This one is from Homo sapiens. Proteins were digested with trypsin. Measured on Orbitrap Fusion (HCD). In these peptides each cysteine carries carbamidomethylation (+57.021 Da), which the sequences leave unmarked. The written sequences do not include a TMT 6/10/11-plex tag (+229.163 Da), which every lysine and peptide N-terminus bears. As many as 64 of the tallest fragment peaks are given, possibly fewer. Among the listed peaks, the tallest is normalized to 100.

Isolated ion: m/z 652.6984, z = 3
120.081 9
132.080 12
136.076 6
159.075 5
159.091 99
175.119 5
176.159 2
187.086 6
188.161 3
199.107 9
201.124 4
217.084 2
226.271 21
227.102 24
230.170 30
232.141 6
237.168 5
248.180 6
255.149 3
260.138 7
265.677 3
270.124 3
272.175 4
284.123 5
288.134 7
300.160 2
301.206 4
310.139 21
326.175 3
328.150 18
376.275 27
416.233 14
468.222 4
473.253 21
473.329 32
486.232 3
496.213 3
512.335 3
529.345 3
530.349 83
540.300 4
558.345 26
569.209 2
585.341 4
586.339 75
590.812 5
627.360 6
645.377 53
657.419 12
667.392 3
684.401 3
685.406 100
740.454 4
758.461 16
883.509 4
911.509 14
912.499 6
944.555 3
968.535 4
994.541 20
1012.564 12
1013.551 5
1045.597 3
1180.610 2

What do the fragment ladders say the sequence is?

For the precursor at m/z 652.6984 in charge state 3+, the neutral mass is 1955.073 Da.

y series, C-terminal end first, starting from the mass of water plus a proton (19.018):
y1 376.275: +357.257 = K(+229.16)
y2 473.329: +97.054 = P
y3 530.349: +57.020 = G
y4 645.377: +115.028 = D
y5 758.461: +113.084 = L/I
y6 944.555: +186.094 = W
y7 1045.597: +101.042 = T
MH+ minus the last y ion: 910.48 = residues left unassigned

b series, read from the N-terminus, beginning at a proton (1.007):
b1 301.206: +300.199 = A with the terminal +229.16
b2 416.233: +115.027 = D
b3 473.253: +57.020 = G
b4 586.339: +113.086 = L/I
b5 685.406: +99.067 = V
b7 911.509: +226.103 = a gap that fits E + P (order open)
b8 1012.564: +101.055 = T

Partial sequence: ADGLV[226.103 Da]TWLDGPK. I and L are not distinguished.

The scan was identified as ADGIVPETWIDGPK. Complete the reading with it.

226.103 = PE (calculated 226.095)
The peptide's calculated mass is 1955.077 Da.

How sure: 99%
Interpreted peaks: 159.09 immonium W, 199.11 internal PE-CO, 227.10 internal PE, 230.17 whole tag, 237.17 y2++, 260.14 internal TW-CO, 265.68 y3++, 270.12 internal TW-H2O, 288.13 internal TW, 301.21 b1, 310.14 internal PET-H2O, 328.15 internal PET, 376.28 y1, 416.23 b2, 473.25 b3, 473.33 y2, 530.35 y3, 558.35 a4, 586.34 b4, 627.36 y4-H2O, 645.38 y4, 667.39 b5-H2O, 685.41 b5, 740.45 y5-H2O, 758.46 y5, 883.51 a7, 911.51 b7, 944.56 y6, 994.54 b8-H2O, 1012.56 b8, 1045.60 y7, 1180.61 b9-H2O